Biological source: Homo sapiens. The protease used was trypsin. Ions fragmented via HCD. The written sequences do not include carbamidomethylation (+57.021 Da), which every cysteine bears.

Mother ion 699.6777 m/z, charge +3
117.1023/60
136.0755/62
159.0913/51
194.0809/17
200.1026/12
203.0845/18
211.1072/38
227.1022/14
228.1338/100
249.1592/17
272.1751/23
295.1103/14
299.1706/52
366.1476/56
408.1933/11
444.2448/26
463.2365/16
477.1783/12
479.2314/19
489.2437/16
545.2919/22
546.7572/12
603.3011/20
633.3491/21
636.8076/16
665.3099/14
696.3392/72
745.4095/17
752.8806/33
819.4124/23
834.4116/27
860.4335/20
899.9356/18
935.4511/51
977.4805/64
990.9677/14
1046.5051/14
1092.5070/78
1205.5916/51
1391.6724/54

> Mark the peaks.
633.3491 (y5) | 819.4124 (y7) | 977.4805 (y9) | 489.2437 (y9++) | 1092.5070 (y10) | 546.7572 (y10++) | 1205.5916 (y11) | 603.3011 (y11++) | 1391.6724 (y12) | 696.3392 (y12++) | 752.8806 (y13++) | 834.4116 (y14++) | 899.9356 (y15++) | 935.4511 (y16++) | 228.1338 (b2) | 299.1706 (b3) | 990.9677 (y17-NH3++) | 211.1072 (b2-NH3) | 200.1026 (int. QA) | 203.0845 (int. AM) | 295.1103 (int. MY) | 366.1476 (int. AMY) | 408.1933 (int. MYI) | 463.2365 (int. YIW) | 479.2314 (int. AMYI) | 136.0755 (imm. Y) | 159.0913 (imm. W)

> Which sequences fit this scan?
VQAMYIWIDGTGEGLRCK 99%

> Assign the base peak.
m/z 228.1338 is b2: the first 2 residues (VQ), charge 1+.